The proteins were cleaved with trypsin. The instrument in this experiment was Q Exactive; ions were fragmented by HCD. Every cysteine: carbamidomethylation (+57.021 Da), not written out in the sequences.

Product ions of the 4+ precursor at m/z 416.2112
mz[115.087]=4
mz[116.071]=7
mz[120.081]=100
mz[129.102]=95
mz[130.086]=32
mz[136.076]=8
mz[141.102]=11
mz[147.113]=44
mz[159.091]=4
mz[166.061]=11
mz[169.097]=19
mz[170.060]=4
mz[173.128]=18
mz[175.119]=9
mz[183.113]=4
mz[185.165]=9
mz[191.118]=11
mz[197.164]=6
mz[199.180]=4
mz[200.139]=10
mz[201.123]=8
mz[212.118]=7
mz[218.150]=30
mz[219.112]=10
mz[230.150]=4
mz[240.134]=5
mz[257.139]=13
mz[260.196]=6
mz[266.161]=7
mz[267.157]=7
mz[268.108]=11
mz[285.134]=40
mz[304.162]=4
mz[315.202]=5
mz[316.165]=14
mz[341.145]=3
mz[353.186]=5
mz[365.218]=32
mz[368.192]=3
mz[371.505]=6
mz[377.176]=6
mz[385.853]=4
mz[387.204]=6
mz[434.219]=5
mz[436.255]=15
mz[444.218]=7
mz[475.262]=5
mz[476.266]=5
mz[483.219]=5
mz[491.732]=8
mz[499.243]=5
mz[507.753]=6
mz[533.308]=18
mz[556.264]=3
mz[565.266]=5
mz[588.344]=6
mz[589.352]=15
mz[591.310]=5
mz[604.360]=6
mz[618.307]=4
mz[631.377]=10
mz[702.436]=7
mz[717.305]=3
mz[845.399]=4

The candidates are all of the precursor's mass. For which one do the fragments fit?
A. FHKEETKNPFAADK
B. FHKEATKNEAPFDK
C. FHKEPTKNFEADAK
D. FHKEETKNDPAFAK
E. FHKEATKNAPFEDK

D = FHKEETKNDPAFAK. Matched fragment ions of the b and y series: 3 for A, 2 for B, 3 for C, 11 for D and 2 for E.

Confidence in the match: 0.99
Fragment ions:
120.081 imm. F
129.102 y1-18
147.113 y1
285.134 b2
365.218 y3
130.086 y1-17
218.150 y2
169.097 internal PA
533.308 y5
436.255 y4
316.165 internal PAF
257.139 a2
141.102 internal PA-28
191.118 internal AF-28
200.139 y2-18
219.112 internal AF
201.123 y2-17
267.157 y5(2+)
266.161 internal HK
507.753 b8(2+)
387.204 internal PAFA
377.176 b9(3+)
565.266 b9(2+)
499.243 b8-17(2+)
183.113 y3(2+)
230.150 internal TK
556.264 b9-18(2+)